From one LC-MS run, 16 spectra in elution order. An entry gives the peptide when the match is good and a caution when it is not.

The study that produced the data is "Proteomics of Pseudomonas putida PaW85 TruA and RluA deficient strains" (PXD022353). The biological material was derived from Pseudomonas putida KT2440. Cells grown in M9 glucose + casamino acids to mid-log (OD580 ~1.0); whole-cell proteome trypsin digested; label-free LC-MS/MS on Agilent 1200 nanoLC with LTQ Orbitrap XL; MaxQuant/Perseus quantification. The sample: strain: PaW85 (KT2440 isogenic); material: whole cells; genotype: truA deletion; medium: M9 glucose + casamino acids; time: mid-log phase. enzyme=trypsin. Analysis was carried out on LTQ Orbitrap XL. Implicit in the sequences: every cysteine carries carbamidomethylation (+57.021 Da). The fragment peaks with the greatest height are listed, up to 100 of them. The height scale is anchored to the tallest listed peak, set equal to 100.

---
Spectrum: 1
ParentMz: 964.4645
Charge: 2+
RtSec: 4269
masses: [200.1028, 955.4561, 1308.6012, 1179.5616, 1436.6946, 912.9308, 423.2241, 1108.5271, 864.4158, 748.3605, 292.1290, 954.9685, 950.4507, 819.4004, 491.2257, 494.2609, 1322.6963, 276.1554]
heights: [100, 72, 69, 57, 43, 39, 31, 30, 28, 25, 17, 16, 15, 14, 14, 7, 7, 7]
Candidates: {"AQYQKEASAEQQAAFEK with an M+1 precursor": 0.99}
Chemical formula: C83H127N23O30 | Matched intensity: 89% | Source protein: SMc04008-like domain-containing protein (PP_4633, Q88E35) | Location: 77-93 | Residues whose order the peaks leave open: A1-Q2, Y3-Q4, S8-A9, E10-A13, E16-K17
Explained peaks:
| m/z | ion |
|---|---|
| 200.1028 | b2 |
| 276.1554 | y2 |
| 292.1290 | int. QY |
| 423.2241 | y3 |
| 491.2257 | b4 |
| 494.2609 | y4 |
| 748.3605 | b6 |
| 819.4004 | b7 |
| 864.4158 | y15^2+ |
| 950.4507 | y8 |
| 955.4561 | precursor-NH3^2+ |
| 1108.5271 | y10 |
| 1179.5616 | y11 |
| 1308.6012 | y12 |
| 1436.6946 | y13 |

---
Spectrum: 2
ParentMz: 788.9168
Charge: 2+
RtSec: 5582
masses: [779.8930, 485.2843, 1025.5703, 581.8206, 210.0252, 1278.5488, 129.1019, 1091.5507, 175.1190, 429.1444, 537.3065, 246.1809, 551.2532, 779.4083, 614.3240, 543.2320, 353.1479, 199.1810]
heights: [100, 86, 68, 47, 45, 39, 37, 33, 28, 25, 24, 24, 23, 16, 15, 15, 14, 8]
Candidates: {"IGNEHGLQLEPVNR with an M+1 precursor": 0.90}
Chemical formula: C67H110N22O22 | Matched intensity: 65% | Source protein: Uncharacterized protein (PP_1828, Q88LU9) | Location: 98-111 | Residues whose order the peaks leave open: I1-E4, G6-L9, P11-N13
Explained peaks:
| m/z | ion |
|---|---|
| 175.1190 | y1 |
| 485.2843 | y4 |
| 551.2532 | b5 |
| 581.8206 | y10^2+ |
| 614.3240 | y5 |
| 779.4083 | precursor-H2O^2+ |
| 779.8930 | precursor-NH3^2+ |
| 1025.5703 | y9 |
| 1091.5507 | b10 |

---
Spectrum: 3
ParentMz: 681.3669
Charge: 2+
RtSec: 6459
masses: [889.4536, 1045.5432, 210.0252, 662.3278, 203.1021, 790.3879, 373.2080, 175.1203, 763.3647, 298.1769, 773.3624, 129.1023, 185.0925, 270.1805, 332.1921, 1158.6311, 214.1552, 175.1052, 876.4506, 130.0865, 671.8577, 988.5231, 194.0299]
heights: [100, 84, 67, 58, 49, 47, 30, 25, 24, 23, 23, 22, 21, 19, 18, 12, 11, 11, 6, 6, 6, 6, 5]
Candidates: {"TTIGVVQGCLGQK with an M+1 precursor": 0.99}
Chemical formula: C57H101N17O19S | Matched intensity: 79% | Source protein: N-carbamoyl-beta-alanine amidohydrolase/allantoine amidohydrolase 1 (PP_0614, Q88Q81) | Location: 214-226 | Residues whose order the peaks leave open: G8-L10, G11-K13
Explained peaks:
| m/z | ion |
|---|---|
| 129.1023 | y1-H2O |
| 130.0865 | y1-NH3 |
| 175.1052 | a2 |
| 185.0925 | b2-H2O |
| 203.1021 | b2 |
| 270.1805 | int. IGV |
| 298.1769 | b3-H2O |
| 332.1921 | y3 |
| 373.2080 | b4 |
| 662.3278 | y6 |
| 671.8577 | precursor-H2O^2+ |
| 773.3624 | y7-NH3 |
| 790.3879 | y7 |
| 889.4536 | y8 |
| 988.5231 | y9 |
| 1045.5432 | y10 |
| 1158.6311 | y11 |

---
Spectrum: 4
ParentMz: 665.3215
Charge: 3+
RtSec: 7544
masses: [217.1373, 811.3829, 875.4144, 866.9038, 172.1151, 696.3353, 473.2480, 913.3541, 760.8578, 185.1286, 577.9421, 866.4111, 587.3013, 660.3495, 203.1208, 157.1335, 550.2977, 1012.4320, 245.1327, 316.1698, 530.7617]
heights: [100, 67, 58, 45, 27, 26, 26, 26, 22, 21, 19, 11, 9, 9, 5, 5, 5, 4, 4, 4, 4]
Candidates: {"MIQTQ[Deamidated]SMLDVADNSGARR": 0.90}
Chemical formula: C79H136N26O30S2 | Matched intensity: 77% | Source protein: Large ribosomal subunit protein uL14 (rplN, Q88QM5) | Location: 1-18 | Residues whose order the peaks leave open: M1-I2, S6-M7, V10-D12, N13-R18
Explained peaks:
| m/z | ion |
|---|---|
| 217.1373 | a2 |
| 245.1327 | b2 |
| 473.2480 | y9^2+ |
| 530.7617 | y10^2+ |
| 587.3013 | y11^2+ |
| 660.3495 | y6 |
| 696.3353 | y13^2+ |
| 760.8578 | y14^2+ |
| 811.3829 | y15^2+ |
| 866.4111 | y16-H2O^2+ |
| 866.9038 | y16-NH3^2+ |
| 875.4144 | y16^2+ |

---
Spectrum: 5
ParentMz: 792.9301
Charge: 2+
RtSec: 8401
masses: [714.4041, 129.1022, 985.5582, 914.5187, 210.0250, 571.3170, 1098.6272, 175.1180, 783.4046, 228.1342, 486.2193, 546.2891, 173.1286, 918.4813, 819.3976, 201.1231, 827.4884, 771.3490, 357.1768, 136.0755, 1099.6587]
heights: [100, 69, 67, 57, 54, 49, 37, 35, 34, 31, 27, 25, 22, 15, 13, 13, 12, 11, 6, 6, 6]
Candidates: {"LNEELASLPQWKR with an M+1 precursor": 0.99}
Chemical formula: C71H114N20O21 | Matched intensity: 54% | Source protein: endopeptidase La (PP_0680, Q88Q18) | Location: 220-232 | Residues whose order the peaks leave open: L1-N2, P9-K12
Explained peaks:
| m/z | ion |
|---|---|
| 173.1286 | int. SL-CO |
| 175.1180 | y1 |
| 201.1231 | int. SL |
| 228.1342 | b2 |
| 357.1768 | b3 |
| 486.2193 | b4 |
| 714.4041 | y5 |
| 827.4884 | y6 |
| 914.5187 | y7 |
| 985.5582 | y8 |

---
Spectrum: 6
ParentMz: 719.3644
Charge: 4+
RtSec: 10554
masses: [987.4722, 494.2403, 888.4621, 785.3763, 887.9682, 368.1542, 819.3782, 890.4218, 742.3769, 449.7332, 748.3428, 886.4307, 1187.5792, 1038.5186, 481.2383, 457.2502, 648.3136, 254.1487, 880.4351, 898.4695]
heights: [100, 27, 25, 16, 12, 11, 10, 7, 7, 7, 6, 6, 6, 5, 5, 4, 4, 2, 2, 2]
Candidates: no peptide assigned

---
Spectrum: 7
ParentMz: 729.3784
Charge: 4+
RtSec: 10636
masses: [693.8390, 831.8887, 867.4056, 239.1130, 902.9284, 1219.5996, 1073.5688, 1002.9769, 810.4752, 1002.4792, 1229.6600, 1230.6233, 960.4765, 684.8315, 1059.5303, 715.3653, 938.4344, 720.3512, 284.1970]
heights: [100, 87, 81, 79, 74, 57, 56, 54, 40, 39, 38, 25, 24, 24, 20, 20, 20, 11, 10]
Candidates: {"GKGALIGAAAVGAAAAGYGYYADKQEAELR with an M+2 precursor": 0.60, "something else": 0.40}
Explained peaks:
| m/z | ion |
|---|---|
| 284.1970 | int. LIG |
| 684.8315 | y11-NH3^2+ |
| 810.4752 | b10 |
| 831.8887 | y14^2+ |
| 867.4056 | y15^2+ |
| 902.9284 | y16^2+ |
| 938.4344 | y17^2+ |
| 1002.4792 | y19^2+ |
| 1002.9769 | y19^2+ isotope |
| 1059.5303 | y9 |

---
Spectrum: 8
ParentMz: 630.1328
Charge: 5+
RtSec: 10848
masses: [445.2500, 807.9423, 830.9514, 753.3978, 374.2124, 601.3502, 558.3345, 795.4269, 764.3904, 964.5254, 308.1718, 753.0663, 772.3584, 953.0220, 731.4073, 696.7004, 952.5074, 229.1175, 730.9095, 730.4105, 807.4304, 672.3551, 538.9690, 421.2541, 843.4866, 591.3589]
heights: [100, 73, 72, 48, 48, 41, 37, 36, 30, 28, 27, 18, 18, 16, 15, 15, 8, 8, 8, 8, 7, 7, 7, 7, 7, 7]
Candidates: {"VAVMDAGQIVEQGSVAEVFLHPQHPTTKR with an M+2 precursor": 0.60, "something else": 0.40}
Explained peaks:
| m/z | ion |
|---|---|
| 730.9095 | y12^2+ |
| 731.4073 | y12^2+ isotope |
| 772.3584 | b8 |
| 795.4269 | y13^2+ |
| 830.9514 | y14^2+ |
| 952.5074 | y17^2+ |
| 964.5254 | y8 |

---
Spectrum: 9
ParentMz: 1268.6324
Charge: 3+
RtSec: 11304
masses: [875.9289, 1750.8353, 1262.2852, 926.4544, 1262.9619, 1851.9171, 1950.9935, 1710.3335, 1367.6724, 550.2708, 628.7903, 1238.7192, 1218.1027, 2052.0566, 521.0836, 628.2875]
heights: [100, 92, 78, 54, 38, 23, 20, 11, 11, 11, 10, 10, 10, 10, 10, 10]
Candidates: {"AELAPVEADRTVDLGGAWVTPGLIDCHTHAVFGGNR with an M+2 precursor": 0.60, "something else": 0.40}
Explained peaks:
| m/z | ion |
|---|---|
| 550.2708 | y5 |
| 628.2875 | y11^2+ |
| 628.7903 | y11^2+ isotope |
| 875.9289 | y16^2+ |
| 926.4544 | b18^2+ |
| 1218.1027 | y23^2+ |
| 1262.2852 | precursor-NH3^3+ |
| 1367.6724 | b13 |
| 1750.8353 | y16 |
| 1851.9171 | b18 |
| 1950.9935 | b19 |

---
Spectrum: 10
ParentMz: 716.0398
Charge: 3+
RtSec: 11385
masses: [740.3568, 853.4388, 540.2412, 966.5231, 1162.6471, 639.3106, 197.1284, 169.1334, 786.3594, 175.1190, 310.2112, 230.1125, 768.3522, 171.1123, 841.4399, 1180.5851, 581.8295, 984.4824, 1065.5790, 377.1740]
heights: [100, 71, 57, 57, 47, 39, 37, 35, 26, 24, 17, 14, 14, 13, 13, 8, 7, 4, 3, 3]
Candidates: {"TQGQ[Deamidated]EAGLPTPVIITVYSDR": 0.85, "something else": 0.15}
Chemical formula: C94H152N24O33 | Matched intensity: 97% | Source protein: Large ribosomal subunit protein uL11 (rplK, Q88QP5) | Location: 46-65 | Residues whose order the peaks leave open: T1-Q2, G3-L8, P9-T10, S18-D19
Explained peaks:
| m/z | ion |
|---|---|
| 169.1334 | int. PV-CO |
| 171.1123 | int. GL |
| 175.1190 | y1 |
| 197.1284 | int. PV |
| 230.1125 | b2 |
| 310.2112 | int. PVI |
| 377.1740 | y3 |
| 540.2412 | y4 |
| 581.8295 | y10^2+ |
| 639.3106 | y5 |
| 740.3568 | y6 |
| 768.3522 | b8-H2O |
| 786.3594 | b8 |
| 853.4388 | y7 |
| 966.5231 | y8 |
| 1065.5790 | y9 |
| 1162.6471 | y10 |
| 1180.5851 | b12 |

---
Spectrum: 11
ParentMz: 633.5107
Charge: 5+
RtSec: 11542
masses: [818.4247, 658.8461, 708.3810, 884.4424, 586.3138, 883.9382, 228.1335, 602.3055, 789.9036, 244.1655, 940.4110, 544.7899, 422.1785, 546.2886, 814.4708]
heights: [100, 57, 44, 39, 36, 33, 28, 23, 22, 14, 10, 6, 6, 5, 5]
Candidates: {"NLSFELKDESTMMGYVLDDKMKPEAAAK with an M+2 precursor": 0.90}
Chemical formula: C137H221N33O46S3 | Matched intensity: 91% | Source protein: Choline / betaine / carnitine ABC transporter-substrate binding protein (cbcX, Q88R38) | Location: 253-280 | Residues whose order the peaks leave open: N1-L2, S3-M12, D19-K22, P23-K28
Explained peaks:
| m/z | ion |
|---|---|
| 228.1335 | b2 |
| 544.7899 | y10^2+ |
| 586.3138 | y6 |
| 602.3055 | y11^2+ |
| 658.8461 | y12^2+ |
| 708.3810 | y13^2+ |
| 789.9036 | y14^2+ |
| 818.4247 | y15^2+ |
| 883.9382 | y16^2+ |
| 884.4424 | y16^2+ isotope |

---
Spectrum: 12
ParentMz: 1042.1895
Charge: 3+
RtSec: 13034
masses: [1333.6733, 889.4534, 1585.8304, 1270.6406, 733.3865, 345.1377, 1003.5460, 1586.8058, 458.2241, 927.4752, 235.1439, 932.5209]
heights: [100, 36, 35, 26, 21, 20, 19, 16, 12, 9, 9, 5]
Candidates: {"ASGELPADFSEKAQAYINEVAAKGETIASR with an M+1 precursor": 0.60, "something else": 0.40}
Explained peaks:
| m/z | ion |
|---|---|
| 345.1377 | b4 |
| 458.2241 | b5 |
| 733.3865 | y7 |
| 932.5209 | y9 |
| 1003.5460 | y10 |
| 1333.6733 | y25^2+ |

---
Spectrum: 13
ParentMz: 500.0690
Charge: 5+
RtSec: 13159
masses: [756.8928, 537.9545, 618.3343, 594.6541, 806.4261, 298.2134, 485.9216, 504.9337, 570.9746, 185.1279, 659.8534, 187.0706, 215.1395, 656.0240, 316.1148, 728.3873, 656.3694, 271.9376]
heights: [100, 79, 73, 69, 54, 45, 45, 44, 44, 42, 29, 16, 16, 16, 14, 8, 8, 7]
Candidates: {"LTDAEIAAVVGHEIAHALREHSR with an M+1 precursor": 0.90}
Chemical formula: C107H175N35O34 | Matched intensity: 92% | Source protein: Peptidase M48 domain-containing protein (PP_0759, Q88PT9) | Location: 140-162 | Residues whose order the peaks leave open: L1-T2, D3-E5, E13-R23
Explained peaks:
| m/z | ion |
|---|---|
| 185.1279 | int. IA |
| 187.0706 | int. DA |
| 215.1395 | b2 |
| 316.1148 | int. DAE |
| 485.9216 | y12^3+ |
| 504.9337 | y13^3+ |
| 537.9545 | y14^3+ |
| 570.9746 | y15^3+ |
| 594.6541 | y16^3+ |
| 618.3343 | y17^3+ |
| 656.0240 | y18^3+ |
| 659.8534 | y11^2+ |
| 728.3873 | y12^2+ |
| 756.8928 | y13^2+ |
| 806.4261 | y14^2+ |

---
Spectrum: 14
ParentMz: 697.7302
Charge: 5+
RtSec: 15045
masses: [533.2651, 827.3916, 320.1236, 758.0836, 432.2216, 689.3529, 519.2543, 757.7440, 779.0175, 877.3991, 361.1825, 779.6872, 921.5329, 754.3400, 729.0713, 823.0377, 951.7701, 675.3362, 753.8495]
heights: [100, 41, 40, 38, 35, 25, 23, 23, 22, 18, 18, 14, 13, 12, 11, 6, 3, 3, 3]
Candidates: {"AGKQEYKHNTFSDFIACAEHMISQGVTAADR with an M+2 precursor": 0.55, "something else": 0.45}
Explained peaks:
| m/z | ion |
|---|---|
| 361.1825 | y3 |
| 432.2216 | y4 |
| 533.2651 | y5 |
| 689.3529 | y7 |
| 753.8495 | b13^2+ |
| 779.0175 | b20^3+ |
| 827.3916 | b14^2+ |

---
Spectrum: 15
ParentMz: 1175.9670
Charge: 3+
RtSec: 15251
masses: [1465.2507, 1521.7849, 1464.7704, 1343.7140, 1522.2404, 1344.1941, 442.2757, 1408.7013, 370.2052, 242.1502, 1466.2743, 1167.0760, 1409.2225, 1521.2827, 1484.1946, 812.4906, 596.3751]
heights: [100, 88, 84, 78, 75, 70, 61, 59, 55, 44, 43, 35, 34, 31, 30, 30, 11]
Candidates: {"LQQIILEGEDVSN[Deamidated]VIRTETVGAGASMVASLPAVR with an M+1 precursor": 0.60, "something else": 0.40}
Explained peaks:
| m/z | ion |
|---|---|
| 242.1502 | b2 |
| 370.2052 | b3 |
| 442.2757 | y4 |
| 596.3751 | b5 |
| 812.4906 | y8 |
| 1344.1941 | y27^2+ |
| 1408.7013 | y28^2+ |
| 1465.2507 | y29^2+ |
| 1521.7849 | y30^2+ |

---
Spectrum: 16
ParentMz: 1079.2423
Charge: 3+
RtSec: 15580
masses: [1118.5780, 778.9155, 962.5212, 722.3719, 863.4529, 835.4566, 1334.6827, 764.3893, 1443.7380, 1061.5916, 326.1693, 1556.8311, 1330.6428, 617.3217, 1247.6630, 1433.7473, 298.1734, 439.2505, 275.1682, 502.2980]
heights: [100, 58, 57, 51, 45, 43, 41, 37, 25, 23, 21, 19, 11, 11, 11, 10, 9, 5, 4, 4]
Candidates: {"LGASPNPDPLGVPDILLMVSDAVVVFDNLAGK with an M+2 precursor": 0.90}
Chemical formula: C146H237N35O45S | Matched intensity: 72% | Source protein: Anthranilate synthase component 1 (trpE, Q88QS1) | Location: 135-166 | Residues whose order the peaks leave open: L1-V12, P13-D14, L17-M18, D21-A22, N28-L29, A30-K32
Explained peaks:
| m/z | ion |
|---|---|
| 275.1682 | y3 |
| 326.1693 | int. DPL |
| 439.2505 | int. PDIL |
| 502.2980 | y5 |
| 617.3217 | y6 |
| 764.3893 | y7 |
| 863.4529 | y8 |
| 962.5212 | y9 |
| 1061.5916 | y10 |
| 1118.5780 | b12 |
| 1247.6630 | y12 |
| 1330.6428 | b14 |
| 1334.6827 | y13 |
| 1433.7473 | y14 |
| 1443.7380 | b15 |
| 1556.8311 | b16 |